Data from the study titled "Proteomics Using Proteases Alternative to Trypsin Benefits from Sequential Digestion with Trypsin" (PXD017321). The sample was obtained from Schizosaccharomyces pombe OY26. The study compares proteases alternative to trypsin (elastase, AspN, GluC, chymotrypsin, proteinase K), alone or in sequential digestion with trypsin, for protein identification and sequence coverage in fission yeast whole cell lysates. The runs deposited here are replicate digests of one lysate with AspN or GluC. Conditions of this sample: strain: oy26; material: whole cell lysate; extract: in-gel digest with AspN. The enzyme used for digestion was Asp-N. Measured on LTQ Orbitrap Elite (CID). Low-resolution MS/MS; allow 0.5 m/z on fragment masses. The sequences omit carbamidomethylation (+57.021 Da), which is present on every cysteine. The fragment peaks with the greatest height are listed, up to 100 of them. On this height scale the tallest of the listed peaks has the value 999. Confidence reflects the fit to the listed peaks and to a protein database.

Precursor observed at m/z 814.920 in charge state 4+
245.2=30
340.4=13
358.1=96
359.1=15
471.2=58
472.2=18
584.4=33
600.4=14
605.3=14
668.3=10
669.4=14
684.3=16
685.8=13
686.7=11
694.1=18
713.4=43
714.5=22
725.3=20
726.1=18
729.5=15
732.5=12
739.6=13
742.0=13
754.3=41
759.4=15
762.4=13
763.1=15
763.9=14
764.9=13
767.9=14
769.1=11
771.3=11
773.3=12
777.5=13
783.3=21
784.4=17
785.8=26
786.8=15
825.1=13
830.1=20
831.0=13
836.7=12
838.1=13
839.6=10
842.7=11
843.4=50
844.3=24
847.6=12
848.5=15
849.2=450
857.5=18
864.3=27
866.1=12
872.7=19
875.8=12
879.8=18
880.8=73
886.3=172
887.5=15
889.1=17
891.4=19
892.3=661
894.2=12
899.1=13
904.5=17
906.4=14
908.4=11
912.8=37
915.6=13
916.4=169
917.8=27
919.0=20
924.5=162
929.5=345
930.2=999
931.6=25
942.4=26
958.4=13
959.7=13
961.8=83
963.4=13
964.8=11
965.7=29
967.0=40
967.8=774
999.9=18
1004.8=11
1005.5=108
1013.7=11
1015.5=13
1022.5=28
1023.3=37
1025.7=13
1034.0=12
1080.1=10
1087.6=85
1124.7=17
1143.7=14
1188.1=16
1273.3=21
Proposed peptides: {"DEIILEGNSLENVSQSAANIKQICNVRNK": "70%", "DEIIIEGNSLENVSQSAANIKQICNVRNK": "30%"}
Identified fragments (best match): b2 at 245.2 | b3 at 358.1 | b3 isotope at 359.1 | b4 at 471.2 | b4 isotope at 472.2 | b5 at 584.4 | b6 at 713.4 | b6 isotope at 714.5 | y23(3+) at 849.2 | y24-NH3(3+) or y24-H2O(3+) at 886.3 | y16(2+) at 916.4 | y25(3+) at 929.5 | y17(2+) at 965.7 | y18(2+) at 1022.5